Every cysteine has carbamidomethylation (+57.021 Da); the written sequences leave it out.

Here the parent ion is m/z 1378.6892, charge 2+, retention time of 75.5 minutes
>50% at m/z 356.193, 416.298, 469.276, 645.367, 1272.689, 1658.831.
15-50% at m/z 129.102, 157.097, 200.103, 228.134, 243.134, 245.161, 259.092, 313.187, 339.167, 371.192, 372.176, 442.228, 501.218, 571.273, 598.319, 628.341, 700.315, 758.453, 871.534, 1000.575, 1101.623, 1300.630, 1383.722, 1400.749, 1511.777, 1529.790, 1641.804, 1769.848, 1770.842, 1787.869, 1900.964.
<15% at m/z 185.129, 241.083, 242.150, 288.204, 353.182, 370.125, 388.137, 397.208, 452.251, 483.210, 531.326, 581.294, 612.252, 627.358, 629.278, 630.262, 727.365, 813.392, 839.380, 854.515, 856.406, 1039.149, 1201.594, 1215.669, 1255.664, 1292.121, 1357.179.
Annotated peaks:
a1: 129.102
b1: 157.097
int AQ: 200.103
b2: 228.134
int EE-H2O: 241.083
int QL: 242.150
int LE: 243.134
int EE: 259.092
int AQL: 313.187
b3-NH3: 339.167
int QLE-H2O: 353.182
b3: 356.193
int EEE-H2O: 370.125
int QLE: 371.192
int LEE: 372.176
int EEE: 388.137
y3: 416.298
int AQLE: 442.228
b4-NH3: 452.251
b4: 469.276
int LEEE: 501.218
y4: 531.326
b5-NH3: 581.294
b5: 598.319
y5-H2O: 627.358
y5-NH3: 628.341
y5: 645.367
b6: 727.365
y6: 758.453
b7-NH3: 839.380
y7-NH3: 854.515
b7: 856.406
y7: 871.534
y8: 1000.575
y9: 1101.623
y10: 1215.669
y11-NH3: 1255.664
y11: 1272.689
y22-NH3^2: 1292.121
y22^2: 1300.630
y12-NH3: 1383.722
y12: 1400.749
y13-H2O: 1511.777
y13: 1529.790
y14-NH3: 1641.804
y14: 1658.831
y15-NH3: 1770.842
y15: 1787.869
y16: 1900.964
Putative IDs:
- (carb)-IAQLEEELEEEQGNTELINDRLK (99%)
PTMs: carbamylation on the N-terminus
Molecular formula: C115H190N32O46
Theoretical neutral mass: 2755.3512 Da
Explained intensity: 87%
Protein match: Myosin-9 (MYH9, P35579)
Position in protein: 1731-1753
Organism: Homo sapiens
Neutral mass: 2755.364 Da
Order not shown by the fragments: R21-K23

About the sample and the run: Origin (species): Homo sapiens. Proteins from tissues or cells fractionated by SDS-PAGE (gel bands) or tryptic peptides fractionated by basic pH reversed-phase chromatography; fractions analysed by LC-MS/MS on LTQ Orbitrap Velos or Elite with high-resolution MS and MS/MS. Sample details: clinical group: histologically normal; time: adult; material: natural killer cells; extract: basic reversed-phase peptide fractionation; method: basic reversed-phase fractionation, LTQ Orbitrap Elite; fraction: 19. Digest: trypsin. Fragmentation was carried out by HCD.